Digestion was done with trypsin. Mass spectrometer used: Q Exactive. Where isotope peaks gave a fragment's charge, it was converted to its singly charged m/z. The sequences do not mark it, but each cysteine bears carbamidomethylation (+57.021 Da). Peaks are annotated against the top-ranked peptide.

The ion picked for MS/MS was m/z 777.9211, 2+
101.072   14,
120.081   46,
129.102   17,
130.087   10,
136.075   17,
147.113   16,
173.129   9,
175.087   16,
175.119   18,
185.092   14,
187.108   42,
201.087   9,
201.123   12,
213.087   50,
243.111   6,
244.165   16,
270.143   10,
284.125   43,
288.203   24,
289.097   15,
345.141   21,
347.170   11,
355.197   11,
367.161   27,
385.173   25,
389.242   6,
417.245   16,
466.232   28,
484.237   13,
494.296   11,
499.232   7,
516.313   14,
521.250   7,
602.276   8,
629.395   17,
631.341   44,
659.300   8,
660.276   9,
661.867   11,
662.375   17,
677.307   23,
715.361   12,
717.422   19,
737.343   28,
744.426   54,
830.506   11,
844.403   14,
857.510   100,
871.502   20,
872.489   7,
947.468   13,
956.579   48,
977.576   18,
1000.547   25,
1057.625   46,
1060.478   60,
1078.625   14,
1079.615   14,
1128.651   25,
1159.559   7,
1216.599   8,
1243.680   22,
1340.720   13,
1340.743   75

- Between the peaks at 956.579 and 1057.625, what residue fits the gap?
  The gap amounts to 101.046; the matching residue is threonine (T) at residue mass 101.048.

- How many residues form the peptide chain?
  14 residues long.

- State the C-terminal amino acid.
  The residue is lysine (K).

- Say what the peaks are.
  {"101.072": "Imm-Q", "129.102": "y1-H2O", "130.087": "y1-NH3", "147.113": "y1", "187.108": "a2", "284.125": "int(PDA)", "385.173": "int(PDAT)", "389.242": "y3", "484.237": "int(PDATV)", "631.341": "y5", "661.867": "y12-H2O^2", "662.375": "y12-H2O^2 M+1", "744.426": "y6", "857.510": "y7", "956.579": "y8", "1057.625": "y9", "1243.680": "y11", "1340.743": "y12"}

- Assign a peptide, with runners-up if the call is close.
  DVPDATVLLNQLEK
Confidence: firm, 99%
Other possibilities: none close

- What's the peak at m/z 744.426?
  m/z 744.426 is y6: the last 6 residues (LNQLEK), charge 1+.